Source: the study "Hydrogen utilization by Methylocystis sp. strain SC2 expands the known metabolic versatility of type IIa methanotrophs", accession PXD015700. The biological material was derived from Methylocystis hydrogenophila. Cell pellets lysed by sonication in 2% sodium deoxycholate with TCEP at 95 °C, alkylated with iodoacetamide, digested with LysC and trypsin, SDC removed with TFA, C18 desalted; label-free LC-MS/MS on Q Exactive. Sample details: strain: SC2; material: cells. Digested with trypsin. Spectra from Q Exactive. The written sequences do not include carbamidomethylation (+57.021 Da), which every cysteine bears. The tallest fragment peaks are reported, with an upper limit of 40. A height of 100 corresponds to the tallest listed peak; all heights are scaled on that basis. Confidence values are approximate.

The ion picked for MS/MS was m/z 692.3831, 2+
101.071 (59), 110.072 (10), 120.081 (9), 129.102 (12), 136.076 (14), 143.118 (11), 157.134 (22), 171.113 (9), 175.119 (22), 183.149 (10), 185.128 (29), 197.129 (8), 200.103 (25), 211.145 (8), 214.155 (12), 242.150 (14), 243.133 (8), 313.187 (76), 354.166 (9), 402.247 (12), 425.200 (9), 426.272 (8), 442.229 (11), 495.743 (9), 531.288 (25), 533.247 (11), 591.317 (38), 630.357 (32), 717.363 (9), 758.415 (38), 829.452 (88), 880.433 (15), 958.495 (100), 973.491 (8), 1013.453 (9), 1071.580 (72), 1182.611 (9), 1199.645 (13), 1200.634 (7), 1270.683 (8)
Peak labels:
* 175.119 = y1
* 402.247 = y3
* 531.288 = y4
* 630.357 = y5
* 758.415 = y6
* 829.452 = y7
* 958.495 = y8
* 1071.580 = y9
* 1199.645 = y10
* 1270.683 = y11
* 185.128 = b2
* 313.187 = b3
* 426.272 = b4
* 1182.611 = y10-NH3
* 591.317 = y10-H2O++
* 157.134 = a2
* 200.103 = internal AQ
* 214.155 = internal QL-CO
* 242.150 = internal QL
* 243.133 = internal LE
* 442.229 = internal AQLE
* 101.071 = immonium Q
Assignment: LAQLEAQVENLR
How sure: 99%
Elemental formula: C59H102N18O20 | Error: -0.1 ppm | Cleavages seen: 10 of 11 | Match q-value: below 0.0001